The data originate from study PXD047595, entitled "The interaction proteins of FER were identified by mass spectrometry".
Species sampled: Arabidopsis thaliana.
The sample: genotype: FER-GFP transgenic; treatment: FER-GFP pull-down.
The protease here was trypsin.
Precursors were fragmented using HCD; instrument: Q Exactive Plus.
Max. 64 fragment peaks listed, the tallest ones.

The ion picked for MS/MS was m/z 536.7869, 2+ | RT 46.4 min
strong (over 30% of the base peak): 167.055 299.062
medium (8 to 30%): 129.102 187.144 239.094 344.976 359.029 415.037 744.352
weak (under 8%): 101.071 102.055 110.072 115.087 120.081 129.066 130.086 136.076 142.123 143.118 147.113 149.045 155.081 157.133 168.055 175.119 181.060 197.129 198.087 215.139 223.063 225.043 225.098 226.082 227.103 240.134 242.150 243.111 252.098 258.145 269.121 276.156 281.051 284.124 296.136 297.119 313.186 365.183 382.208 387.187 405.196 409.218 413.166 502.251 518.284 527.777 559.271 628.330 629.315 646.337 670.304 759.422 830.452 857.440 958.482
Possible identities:
  QNAIQLEEK - 0.99
Mods: none | Calculated mass: 1071.5560 Da | Precursor mass error: +3.0 ppm | Intensity explained: 22% | Bond coverage: 7 of 8 | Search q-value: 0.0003 | Stretches of unproven order: Q1-N2
Fragment matches:
147.113  y1
276.156  y2
405.196  y3
518.284  y4
646.337  y5
759.422  y6
830.452  y7
243.111  b2
129.102  y1-18
130.086  y1-17
258.145  y2-18
387.187  y3-18
628.330  y5-18
629.315  y5-17
225.098  b2-18
226.082  b2-17
296.136  b3-18
297.119  b3-17
409.218  b4-18
101.071  a1
527.777  p-18(2+)
102.055  imm E